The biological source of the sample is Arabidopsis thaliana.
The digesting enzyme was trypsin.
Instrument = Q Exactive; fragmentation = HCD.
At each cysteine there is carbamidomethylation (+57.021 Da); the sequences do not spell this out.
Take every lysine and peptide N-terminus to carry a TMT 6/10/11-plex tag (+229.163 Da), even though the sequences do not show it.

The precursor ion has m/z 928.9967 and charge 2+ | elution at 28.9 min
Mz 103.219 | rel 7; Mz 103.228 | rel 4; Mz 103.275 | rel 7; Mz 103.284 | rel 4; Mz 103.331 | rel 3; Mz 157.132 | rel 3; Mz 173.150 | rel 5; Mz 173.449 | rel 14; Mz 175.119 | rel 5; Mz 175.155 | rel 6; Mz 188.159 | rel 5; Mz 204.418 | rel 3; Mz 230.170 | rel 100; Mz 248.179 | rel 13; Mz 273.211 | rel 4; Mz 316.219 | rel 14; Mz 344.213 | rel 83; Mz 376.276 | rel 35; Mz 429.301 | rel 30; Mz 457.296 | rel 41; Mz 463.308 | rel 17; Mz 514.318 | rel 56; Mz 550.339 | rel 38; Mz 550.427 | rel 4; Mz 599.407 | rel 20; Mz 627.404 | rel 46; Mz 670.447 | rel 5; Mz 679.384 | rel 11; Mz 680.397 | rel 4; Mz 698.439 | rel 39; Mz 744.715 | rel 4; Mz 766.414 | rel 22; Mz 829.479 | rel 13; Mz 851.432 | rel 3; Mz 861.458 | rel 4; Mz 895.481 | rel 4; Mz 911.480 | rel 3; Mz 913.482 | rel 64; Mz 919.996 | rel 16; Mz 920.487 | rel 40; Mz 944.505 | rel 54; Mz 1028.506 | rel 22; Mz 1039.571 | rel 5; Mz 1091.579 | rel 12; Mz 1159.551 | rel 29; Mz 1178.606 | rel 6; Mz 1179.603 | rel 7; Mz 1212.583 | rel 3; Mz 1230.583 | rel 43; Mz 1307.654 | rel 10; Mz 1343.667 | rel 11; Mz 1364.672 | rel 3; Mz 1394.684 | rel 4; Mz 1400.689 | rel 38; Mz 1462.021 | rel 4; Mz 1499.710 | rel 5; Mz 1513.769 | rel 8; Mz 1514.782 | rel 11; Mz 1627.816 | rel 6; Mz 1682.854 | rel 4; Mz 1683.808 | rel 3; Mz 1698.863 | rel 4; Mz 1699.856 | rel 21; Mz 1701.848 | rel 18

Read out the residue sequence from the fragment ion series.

Precursor m/z = 928.9967, charge = 2+, neutral mass = 1855.979 Da.

Start at 19.018 (water plus a proton) and follow the y series from the C-terminus:
y1 376.276: +357.258 = K(+229.16)
y2 463.308: +87.032 = S
y3 550.339: +87.031 = S
y4 679.384: +129.045 = E
y5 766.414: +87.030 = S
y6 913.482: +147.068 = F
y7 1028.506: +115.024 = D
y8 1159.551: +131.045 = M
y9 1230.583: +71.032 = A
y10 1343.667: +113.084 = L/I
y11 1400.689: +57.022 = G
y12 1513.769: +113.080 = L/I
From the last y ion up to MH+: 343.22 = N with the terminal +229.16

The b-ion series, read from the N-terminus, with a start of 1.007 (one proton):
b1 344.213: +343.206 = N with the terminal +229.16
b2 457.296: +113.083 = L/I
b3 514.318: +57.022 = G
b4 627.404: +113.086 = L/I
b5 698.439: +71.035 = A
b6 829.479: +131.040 = M
b7 944.505: +115.026 = D
b8 1091.579: +147.074 = F
b9 1178.606: +87.027 = S
b10 1307.654: +129.048 = E
b11 1394.684: +87.030 = S
From the end of the b ladder to the whole peptide (MH+, less water): 444.29 = a mass that would fit K(+229.16) + S

Matched to NIGIAMDFSESSK, 1855.976 Da calc. The mass differences alone cannot distinguish L from I.

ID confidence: secure, 99%
Fragment annotation: 376.28 is y1, 463.31 is y2, 550.34 is y3, 679.38 is y4, 766.41 is y5, 913.48 is y6, 1028.51 is y7, 1159.55 is y8, 1230.58 is y9, 1343.67 is y10, 1400.69 is y11, 1513.77 is y12, 344.21 is b1, 457.30 is b2, 514.32 is b3, 627.40 is b4, 698.44 is b5, 829.48 is b6, 944.51 is b7, 1091.58 is b8, 1178.61 is b9, 1307.65 is b10, 1394.68 is b11, 1212.58 is y9-H2O, 316.22 is a1, 429.30 is a2, 599.41 is a4, 670.45 is a5, 920.00 is p-H2O++, 920.49 is p-NH3++, 230.17 is cleaved tag, 1179.60 is b9 13C, 1514.78 is y12 13C